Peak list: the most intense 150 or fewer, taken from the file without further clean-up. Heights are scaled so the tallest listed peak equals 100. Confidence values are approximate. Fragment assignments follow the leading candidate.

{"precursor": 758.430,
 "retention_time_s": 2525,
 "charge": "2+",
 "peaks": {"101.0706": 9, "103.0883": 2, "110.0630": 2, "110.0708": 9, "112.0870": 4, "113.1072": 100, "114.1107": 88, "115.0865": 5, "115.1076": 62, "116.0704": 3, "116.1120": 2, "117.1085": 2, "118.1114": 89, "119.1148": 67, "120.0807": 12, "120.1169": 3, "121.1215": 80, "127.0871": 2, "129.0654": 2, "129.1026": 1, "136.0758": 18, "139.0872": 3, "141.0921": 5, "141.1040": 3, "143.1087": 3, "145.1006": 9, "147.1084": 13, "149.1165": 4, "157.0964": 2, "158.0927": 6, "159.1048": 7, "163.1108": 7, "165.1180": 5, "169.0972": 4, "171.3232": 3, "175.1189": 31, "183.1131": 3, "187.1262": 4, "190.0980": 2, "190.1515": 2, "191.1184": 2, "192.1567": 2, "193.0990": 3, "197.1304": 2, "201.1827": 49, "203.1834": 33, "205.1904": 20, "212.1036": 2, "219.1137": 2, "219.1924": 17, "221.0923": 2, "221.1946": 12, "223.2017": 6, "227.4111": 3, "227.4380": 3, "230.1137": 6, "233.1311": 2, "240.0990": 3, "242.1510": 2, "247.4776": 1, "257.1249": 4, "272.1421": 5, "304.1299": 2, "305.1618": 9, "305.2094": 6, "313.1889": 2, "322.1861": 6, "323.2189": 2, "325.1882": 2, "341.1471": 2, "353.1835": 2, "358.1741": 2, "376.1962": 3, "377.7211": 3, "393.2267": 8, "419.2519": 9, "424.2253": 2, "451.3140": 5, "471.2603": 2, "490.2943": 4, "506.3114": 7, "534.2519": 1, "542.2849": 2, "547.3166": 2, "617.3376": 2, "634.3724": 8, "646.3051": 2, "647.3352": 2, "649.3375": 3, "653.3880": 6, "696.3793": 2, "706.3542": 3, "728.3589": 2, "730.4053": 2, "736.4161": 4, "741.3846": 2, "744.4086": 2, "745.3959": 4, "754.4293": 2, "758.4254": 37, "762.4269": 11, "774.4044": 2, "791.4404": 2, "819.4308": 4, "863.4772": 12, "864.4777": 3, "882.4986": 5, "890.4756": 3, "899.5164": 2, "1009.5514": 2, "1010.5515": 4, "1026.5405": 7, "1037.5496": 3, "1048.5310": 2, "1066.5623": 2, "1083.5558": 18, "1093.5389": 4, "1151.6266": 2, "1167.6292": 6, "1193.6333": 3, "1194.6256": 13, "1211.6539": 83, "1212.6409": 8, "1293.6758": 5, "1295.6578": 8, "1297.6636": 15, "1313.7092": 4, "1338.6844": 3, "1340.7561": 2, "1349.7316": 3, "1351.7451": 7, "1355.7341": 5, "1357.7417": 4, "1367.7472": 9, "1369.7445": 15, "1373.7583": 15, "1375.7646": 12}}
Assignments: y1 +R (175.1189); y2 +F (322.1861); y3 +A (393.2267); y4 +L (506.3114); y5 +Q (634.3724); y6 +Q (762.4269); y7 +T (863.4772); y8 +Y (1026.5405); y9 +G (1083.5558); y9^2 (542.2849); b3 +(+304.21)-KGY (653.3880); b4 +T (754.4293); b5 +Q (882.4986); b6 +Q (1010.5515); y1-17 (158.0927); y2-17 (305.1618); y3-17 (376.1962); y5-17 (617.3376); y6-17 (745.3959); b4-18 (736.4161); internal-QLA (313.1889); internal-TQQ (358.1741); internal-TQQL (471.2603); immonium Q (101.0706); immonium R-17 (112.0870); immonium Y (136.0758); tag reporter (113.1072); tag reporter (114.1107); tag reporter (115.1076); tag reporter (116.1120); tag reporter (117.1085); tag reporter (118.1114); tag reporter (119.1148); tag reporter (120.1169); tag reporter (121.1215); y7+i (864.4777)
Putative IDs:
#1 (+304.21)-KGYTQQLAFR	medium
#2 K(+304.21)GYTQQLAFR	very low
Positional isomers that this scan does not fully resolve.

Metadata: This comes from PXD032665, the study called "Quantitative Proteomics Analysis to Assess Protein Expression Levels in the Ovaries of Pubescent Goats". This one is from Capra hircus. Experimental condition: strain: Anhui white goat; material: ovary; itraq mix: prepubertal and pubertal ovaries. Protein cleavage by trypsin. Instrument = Q Exactive HF.